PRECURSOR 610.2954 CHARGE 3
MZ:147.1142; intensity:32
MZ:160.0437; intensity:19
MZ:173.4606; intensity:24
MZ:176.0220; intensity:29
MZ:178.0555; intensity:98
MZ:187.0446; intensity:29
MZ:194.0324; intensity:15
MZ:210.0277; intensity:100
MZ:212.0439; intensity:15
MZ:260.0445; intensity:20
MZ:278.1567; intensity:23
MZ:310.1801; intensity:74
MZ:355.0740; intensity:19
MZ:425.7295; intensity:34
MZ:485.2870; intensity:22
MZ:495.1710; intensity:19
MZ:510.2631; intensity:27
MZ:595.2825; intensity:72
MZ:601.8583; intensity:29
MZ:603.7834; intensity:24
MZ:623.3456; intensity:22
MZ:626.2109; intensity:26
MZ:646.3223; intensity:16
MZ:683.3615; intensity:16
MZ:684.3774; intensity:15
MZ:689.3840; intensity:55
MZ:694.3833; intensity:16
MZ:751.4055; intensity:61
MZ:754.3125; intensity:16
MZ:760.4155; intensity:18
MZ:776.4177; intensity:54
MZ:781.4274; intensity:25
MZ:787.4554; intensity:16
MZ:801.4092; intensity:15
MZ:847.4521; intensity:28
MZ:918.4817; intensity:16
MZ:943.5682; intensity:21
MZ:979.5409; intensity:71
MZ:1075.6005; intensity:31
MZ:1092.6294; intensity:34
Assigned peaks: none made
Candidate: no confident match
Neutral mass: 1827.864 Da

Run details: This sample is of Homo sapiens origin. The sample: strain: Huh7.5; material: hepatoma cells; treatment: transfected with eYFP-ATZ; extract: GFP-Trap pull-down of eYFP-ATZ. Protein cleavage by trypsin. The experiment used HCD for fragmentation.